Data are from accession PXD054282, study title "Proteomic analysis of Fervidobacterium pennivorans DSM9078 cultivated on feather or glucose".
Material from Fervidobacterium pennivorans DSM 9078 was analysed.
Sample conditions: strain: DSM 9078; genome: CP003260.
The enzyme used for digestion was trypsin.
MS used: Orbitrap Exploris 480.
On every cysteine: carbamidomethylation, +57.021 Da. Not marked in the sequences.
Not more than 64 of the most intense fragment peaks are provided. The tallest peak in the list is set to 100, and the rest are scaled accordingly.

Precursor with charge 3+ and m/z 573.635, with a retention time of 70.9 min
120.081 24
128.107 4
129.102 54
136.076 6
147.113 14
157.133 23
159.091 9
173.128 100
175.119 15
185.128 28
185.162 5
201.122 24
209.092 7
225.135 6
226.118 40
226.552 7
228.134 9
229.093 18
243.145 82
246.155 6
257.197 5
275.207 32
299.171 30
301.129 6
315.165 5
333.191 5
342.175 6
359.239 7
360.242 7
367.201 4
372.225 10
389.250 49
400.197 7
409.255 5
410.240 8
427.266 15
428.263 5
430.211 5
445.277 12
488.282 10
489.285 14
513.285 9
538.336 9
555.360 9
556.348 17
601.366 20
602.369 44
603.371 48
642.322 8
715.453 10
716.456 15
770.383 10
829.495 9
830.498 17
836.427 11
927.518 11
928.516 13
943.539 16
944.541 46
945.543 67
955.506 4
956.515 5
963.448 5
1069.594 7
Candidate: HYVLEQISGPVYWK
How sure: 90%
Elemental formula: C83H119N19O21 | Calculated monoisotopic mass: 1717.8828 Da | Share of listed intensity explained: 12% | Cleavages seen: 8 of 13 | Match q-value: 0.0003 | Source protein: Malonyl CoA-acyl carrier protein transacylase (Ferpe_0888, H9UBV7) | Residues: 237-250 | Species: Fervidobacterium pennivorans | Measured neutral mass: 1717.883 Da | Residues the ladder does not order: H1-Y2, S8-Y12
Fragment ions:
- 129.102: y(1)-H2O
- 136.076: imm Y
- 147.113: y(1)
- 159.091: imm W
- 301.129: b(2)
- 333.191: y(2)
- 400.197: b(3)
- 513.285: b(4)
- 642.322: b(5)
- 770.383: b(6)
- 836.427: y(7)